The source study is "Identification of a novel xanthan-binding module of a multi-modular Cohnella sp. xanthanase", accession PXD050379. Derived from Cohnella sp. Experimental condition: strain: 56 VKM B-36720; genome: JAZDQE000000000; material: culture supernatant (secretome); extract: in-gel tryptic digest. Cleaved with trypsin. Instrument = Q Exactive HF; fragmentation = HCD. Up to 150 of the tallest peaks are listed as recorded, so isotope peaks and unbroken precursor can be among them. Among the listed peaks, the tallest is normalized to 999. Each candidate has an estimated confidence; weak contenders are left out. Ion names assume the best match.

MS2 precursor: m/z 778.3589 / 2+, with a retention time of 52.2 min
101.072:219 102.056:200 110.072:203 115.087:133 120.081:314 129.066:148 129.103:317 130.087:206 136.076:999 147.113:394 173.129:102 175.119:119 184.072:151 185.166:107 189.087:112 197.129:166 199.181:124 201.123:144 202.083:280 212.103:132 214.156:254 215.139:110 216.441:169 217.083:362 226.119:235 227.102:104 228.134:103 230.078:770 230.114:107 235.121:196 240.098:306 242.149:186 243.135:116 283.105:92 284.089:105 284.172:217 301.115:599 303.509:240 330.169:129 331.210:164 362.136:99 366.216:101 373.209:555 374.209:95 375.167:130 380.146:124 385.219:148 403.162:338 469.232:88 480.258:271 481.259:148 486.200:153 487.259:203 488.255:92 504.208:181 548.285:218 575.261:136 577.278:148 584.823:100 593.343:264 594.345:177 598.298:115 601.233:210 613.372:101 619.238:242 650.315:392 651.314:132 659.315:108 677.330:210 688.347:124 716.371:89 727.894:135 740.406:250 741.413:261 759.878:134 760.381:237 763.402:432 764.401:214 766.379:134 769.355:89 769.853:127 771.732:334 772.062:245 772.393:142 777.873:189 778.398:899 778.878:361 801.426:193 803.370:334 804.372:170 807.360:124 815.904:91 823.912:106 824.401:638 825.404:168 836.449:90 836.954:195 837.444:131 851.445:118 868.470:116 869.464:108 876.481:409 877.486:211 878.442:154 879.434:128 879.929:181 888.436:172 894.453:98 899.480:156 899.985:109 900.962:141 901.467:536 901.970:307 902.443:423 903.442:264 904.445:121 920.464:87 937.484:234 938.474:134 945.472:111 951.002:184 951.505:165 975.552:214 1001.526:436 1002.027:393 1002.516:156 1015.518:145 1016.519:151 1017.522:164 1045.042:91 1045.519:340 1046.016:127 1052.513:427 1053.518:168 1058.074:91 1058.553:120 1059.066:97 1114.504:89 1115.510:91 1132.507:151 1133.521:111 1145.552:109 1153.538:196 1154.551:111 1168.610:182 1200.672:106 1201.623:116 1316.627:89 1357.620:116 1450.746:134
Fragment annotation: 147.11 = y1, 284.17 = y2, 385.22 = y3, 548.29 = y4, 677.33 = y5, 824.40 = y6, 937.48 = y7, 1052.51 = y8, 1153.54 = y9, 577.28 = y9²⁺, 1316.63 = y10, 240.10 = b2, 403.16 = b3, 504.21 = b4, 619.24 = b5, 129.10 = y1-H2O, 130.09 = y1-NH3, 659.32 = y5-H2O, 807.36 = y6-NH3, 920.46 = y7-NH3, 486.20 = b4-H2O, 601.23 = b5-H2O, 212.10 = a2, 375.17 = a3, 769.36 = p-H2O²⁺, 769.85 = p-NH3²⁺, 330.17 = internal-TDL, 362.14 = internal-YTD-H2O, 380.15 = internal-YTD, 101.07 = imm Q, 102.06 = imm E, 110.07 = imm H, 120.08 = imm F, 136.08 = imm Y, 825.40 = y6 M+1, 1053.52 = y8 M+1, 1154.55 = y9 M+1
Candidate peptides: {"(pyro)-QQYTDLFEYTHK": "confident, 99%"}
Modified residues: cyclisation to pyroglutamate on the N-terminus
Formula: C72H98N16O23
Error: +2.7 ppm
Matched intensity: 28%
Bond coverage: 10 of 11
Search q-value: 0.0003
Observed mass: 1554.703 Da